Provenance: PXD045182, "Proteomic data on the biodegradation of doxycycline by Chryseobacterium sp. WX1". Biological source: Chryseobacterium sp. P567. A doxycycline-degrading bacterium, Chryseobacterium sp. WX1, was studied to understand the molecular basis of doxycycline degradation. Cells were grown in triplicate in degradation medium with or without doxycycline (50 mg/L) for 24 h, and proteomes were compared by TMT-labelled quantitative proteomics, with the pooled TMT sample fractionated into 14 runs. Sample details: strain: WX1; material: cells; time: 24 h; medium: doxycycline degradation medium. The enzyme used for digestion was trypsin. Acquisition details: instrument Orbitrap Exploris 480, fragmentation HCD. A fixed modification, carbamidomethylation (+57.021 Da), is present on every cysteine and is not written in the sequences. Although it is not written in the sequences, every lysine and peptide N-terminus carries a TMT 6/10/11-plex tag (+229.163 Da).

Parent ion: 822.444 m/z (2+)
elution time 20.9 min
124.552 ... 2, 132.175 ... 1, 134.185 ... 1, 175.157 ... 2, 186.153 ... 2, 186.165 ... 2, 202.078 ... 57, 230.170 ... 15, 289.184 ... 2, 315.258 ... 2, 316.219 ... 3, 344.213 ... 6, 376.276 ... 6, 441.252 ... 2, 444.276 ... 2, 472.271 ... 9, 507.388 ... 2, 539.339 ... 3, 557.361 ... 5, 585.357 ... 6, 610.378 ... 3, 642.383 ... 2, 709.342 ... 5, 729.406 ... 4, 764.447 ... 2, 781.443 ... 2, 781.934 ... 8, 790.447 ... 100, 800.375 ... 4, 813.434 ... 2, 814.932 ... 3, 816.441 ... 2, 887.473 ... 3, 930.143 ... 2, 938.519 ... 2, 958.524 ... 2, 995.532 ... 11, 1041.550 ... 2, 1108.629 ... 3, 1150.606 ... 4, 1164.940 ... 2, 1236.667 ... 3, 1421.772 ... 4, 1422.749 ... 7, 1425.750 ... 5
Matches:
* NQIGSSAM[Oxidation]AYK (almost certain, 99%)
Elemental formula: C65[13C]8H120N16[15N]2O22S
Calculated monoisotopic mass: 1642.8754 Da
Matched intensity: 60%
Bond coverage: 10 of 10
Ion assignments:
230.170: whole tag
316.219: a1
344.213: b1
376.276: y1
444.276: a2
472.271: b2
539.339: y2
557.361: a3
585.357: b3
610.378: y3
642.383: b4
729.406: b5
764.447: y5-CH4SO
790.447: p-CH4SO²⁺
813.434: p-H2O²⁺
816.441: b6
887.473: b7
938.519: y7-CH4SO
995.532: y8-CH4SO
1041.550: b9-CH4SO